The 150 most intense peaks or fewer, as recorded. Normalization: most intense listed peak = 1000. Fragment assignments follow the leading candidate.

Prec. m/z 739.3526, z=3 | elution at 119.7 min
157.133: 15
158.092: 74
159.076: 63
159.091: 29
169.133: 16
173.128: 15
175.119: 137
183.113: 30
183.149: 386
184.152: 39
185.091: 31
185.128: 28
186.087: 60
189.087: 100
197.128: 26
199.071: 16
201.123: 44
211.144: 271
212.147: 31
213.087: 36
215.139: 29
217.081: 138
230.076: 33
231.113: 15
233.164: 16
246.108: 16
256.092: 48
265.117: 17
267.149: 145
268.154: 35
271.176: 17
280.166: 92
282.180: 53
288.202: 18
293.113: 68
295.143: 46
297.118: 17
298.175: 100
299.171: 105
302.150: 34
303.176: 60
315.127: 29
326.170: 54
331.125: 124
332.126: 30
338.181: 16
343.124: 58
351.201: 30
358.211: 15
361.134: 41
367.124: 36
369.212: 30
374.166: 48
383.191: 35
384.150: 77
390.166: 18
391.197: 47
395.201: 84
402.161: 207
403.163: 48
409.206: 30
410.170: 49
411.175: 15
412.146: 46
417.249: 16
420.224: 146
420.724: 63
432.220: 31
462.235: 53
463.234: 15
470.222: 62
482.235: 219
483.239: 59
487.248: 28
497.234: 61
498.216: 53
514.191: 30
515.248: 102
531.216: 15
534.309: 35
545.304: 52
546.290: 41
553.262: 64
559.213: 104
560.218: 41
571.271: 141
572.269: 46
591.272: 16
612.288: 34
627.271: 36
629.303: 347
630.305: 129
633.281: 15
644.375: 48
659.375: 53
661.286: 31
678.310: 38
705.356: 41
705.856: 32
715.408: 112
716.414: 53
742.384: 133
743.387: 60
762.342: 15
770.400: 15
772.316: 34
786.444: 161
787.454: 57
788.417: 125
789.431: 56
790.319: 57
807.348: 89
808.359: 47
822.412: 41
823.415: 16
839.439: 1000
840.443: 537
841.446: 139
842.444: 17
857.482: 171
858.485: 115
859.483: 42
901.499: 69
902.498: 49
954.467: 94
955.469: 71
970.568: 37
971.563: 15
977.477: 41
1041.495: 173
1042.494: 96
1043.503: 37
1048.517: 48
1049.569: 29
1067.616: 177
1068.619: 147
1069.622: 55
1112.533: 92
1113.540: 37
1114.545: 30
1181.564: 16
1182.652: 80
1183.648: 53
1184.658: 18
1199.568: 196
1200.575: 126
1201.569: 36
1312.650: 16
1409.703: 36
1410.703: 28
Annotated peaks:
y1	175.119
y2	338.181
y3	395.201
y4	482.235
y5	629.303
y6	742.384
y7	839.439
y7++	420.224
y8	954.467
y9	1041.495
y10	1112.533
y11	1199.568
y12	1312.650
y13	1409.703
y13++	705.356
b2	217.081
b3	331.125
b4	402.161
b5	515.248
b6	678.310
b7	807.348
y1-NH3	158.092
y7-NH3	822.412
y11-H2O	1181.564
b2-H2O	199.071
b4-H2O	384.150
b5-H2O	497.234
b5-NH3	498.216
b6-NH3	661.286
b7-NH3	790.319
a2	189.087
a4	374.166
a5	487.248
int AL-CO	157.133
int SA	159.076
int LS-CO	173.128
int LS-H2O	183.113
int PL-CO	183.149
int DP-CO	185.091
int AL	185.128
int NA	186.087
int LS	201.123
int PL	211.144
int DP	213.087
int SAS	246.108
int YE-CO	265.117
int PLS-H2O	280.166
int YE	293.113
int ENA-H2O	297.118
int PLS	298.175
int NAL	299.171
int ENA	315.127
int DPL	326.170
int PLF	358.211
int SASD	361.134
int PLSA	369.212
int YEP	390.166
int NALY	462.235
int PLSASD	571.271
int PL-CO M+1	184.152
int PL M+1	212.147
b3 M+1	332.126
b4 M+1	403.163
y7++ M+1	420.724
int NALY M+1	463.234
y4 M+1	483.239
int PLSASD M+1	572.269
y5 M+1	630.305
y13++ M+1	705.856
y6 M+1	743.387
y7-NH3 M+1	823.415
y7 M+1	840.443
y7 M+2	841.446
y7 M+3	842.444
y8 M+1	955.469
y9 M+1	1042.494
y9 M+2	1043.503
y10 M+1	1113.540
y10 M+2	1114.545
y11 M+1	1200.575
y11 M+2	1201.569
y13 M+1	1410.703
Putative IDs:
1) SENALYEPLSASDPLFSGYR, probability 0.99
Modified residues: none
Bonds covered: 18 of 19
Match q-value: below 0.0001
Protein's organism: Ruegeria pomeroyi

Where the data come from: Species listed for the study: Alteromonas macleodii and Ruegeria pomeroyi DSS-3. Recorded for this sample: strain: DSS-3; material: cells; medium: acetate. Proteins were subjected to digestion with trypsin. The experiment used Orbitrap Fusion as its mass spectrometer.